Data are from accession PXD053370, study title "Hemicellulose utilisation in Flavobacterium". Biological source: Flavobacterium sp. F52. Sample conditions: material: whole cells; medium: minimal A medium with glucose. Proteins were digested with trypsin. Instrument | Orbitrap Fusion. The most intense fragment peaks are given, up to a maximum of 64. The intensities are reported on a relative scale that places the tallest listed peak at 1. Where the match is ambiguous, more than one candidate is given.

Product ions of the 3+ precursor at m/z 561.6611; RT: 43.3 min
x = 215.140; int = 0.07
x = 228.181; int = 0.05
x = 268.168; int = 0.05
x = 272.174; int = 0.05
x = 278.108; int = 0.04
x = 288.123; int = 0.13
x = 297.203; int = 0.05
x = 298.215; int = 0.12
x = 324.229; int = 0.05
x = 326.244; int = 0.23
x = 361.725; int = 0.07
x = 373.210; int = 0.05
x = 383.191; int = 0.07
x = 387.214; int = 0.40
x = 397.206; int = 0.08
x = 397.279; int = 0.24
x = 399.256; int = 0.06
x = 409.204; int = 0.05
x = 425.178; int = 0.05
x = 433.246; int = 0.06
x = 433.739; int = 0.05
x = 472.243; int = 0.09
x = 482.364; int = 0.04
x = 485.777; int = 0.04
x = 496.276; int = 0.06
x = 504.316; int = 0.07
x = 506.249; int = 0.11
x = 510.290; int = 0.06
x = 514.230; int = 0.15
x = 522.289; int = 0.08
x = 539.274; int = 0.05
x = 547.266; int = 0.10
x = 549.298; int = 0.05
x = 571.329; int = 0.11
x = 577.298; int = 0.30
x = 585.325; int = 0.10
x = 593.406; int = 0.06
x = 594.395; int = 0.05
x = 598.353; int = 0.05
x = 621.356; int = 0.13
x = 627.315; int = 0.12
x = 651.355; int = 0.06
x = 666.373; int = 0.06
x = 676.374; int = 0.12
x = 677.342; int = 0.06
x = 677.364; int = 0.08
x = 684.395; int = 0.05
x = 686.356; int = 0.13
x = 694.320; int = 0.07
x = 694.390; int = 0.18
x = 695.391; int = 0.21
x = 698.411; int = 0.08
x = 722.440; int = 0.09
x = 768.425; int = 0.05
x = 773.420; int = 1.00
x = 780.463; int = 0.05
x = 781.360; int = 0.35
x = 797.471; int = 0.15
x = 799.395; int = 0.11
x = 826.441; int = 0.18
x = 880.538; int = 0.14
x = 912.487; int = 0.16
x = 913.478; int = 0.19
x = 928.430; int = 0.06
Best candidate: VIIAITEGIPVADMIK (90%)
Formula: C77H135N17O22S; Theoretical neutral mass: 1681.9688 Da; Precursor error: -4.4 ppm; Bond coverage: 6 of 15; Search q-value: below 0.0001; Source protein: Succinate--CoA ligase [ADP-forming] subunit alpha (sucD, A0A444VYA6); Position in protein: 92-107; Precursor neutral mass: 1681.961 Da; Order not fixed by the main ion series: V1-I3, I5-G8, A12-K16
Assigned peaks:
577.298  y5
676.374  y6
773.420  y7
387.214  y7^2+
326.244  b3
397.279  b4
797.471  b8
593.406  b6-H2O
722.440  b7-H2O
383.191  int PVAD
397.206  int EGIP
399.256  int IAIT
514.230  int PVADM
627.315  int PVADMI